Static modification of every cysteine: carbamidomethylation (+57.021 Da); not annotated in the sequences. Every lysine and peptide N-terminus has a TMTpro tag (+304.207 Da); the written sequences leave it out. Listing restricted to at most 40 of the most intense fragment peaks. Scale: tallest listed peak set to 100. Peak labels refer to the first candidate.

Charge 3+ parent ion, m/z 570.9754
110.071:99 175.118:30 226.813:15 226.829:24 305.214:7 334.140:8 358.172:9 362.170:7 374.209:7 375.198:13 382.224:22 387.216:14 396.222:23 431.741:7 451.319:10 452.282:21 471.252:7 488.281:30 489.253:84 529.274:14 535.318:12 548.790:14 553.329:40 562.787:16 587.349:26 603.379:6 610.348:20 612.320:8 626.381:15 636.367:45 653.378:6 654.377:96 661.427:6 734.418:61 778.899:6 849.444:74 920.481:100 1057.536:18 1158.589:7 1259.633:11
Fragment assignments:
110.07	immonium H
175.12	y(1)
305.21	intact tag
334.14	int. ADF
358.17	y(3)-17
362.17	int. DFV
375.20	y(3)
387.22	b(4)-18(2+)
396.22	b(4)(2+)
431.74	b(5)(2+)
452.28	b(1)
471.25	y(4)-17
488.28	y(4)
489.25	b(6)(2+)
529.27	y(9)(2+)
535.32	b(2)-18
553.33	b(2)
562.79	b(7)(2+)
587.35	y(5)
612.32	b(8)(2+)
626.38	a(3)
636.37	b(3)-18
654.38	b(3)
734.42	y(6)
849.44	y(7)
920.48	y(8)
1057.54	y(9)
1158.59	y(10)
1259.63	y(11)
Sequence: FTTHADFVLAER [99%]
Modified residues: only the fixed ones
Calculated monoisotopic mass: 1709.9062 Da
Mass error: -1.0 ppm
Share of listed intensity explained: 87%
Protein: Peptidyl-dipeptidase (dcp, Q6MII6)
Measured neutral mass: 1709.904 Da
Order not shown by the fragments: A10-E11

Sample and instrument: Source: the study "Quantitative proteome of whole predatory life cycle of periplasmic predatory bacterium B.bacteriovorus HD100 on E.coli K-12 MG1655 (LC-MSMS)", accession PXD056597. Taxonomy: Bdellovibrio bacteriovorus HD100. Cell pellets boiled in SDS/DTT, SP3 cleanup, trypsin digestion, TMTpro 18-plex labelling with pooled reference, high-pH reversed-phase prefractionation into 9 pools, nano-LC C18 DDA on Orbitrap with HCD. Protein cleavage by trypsin. Acquired on Orbitrap Fusion Lumos.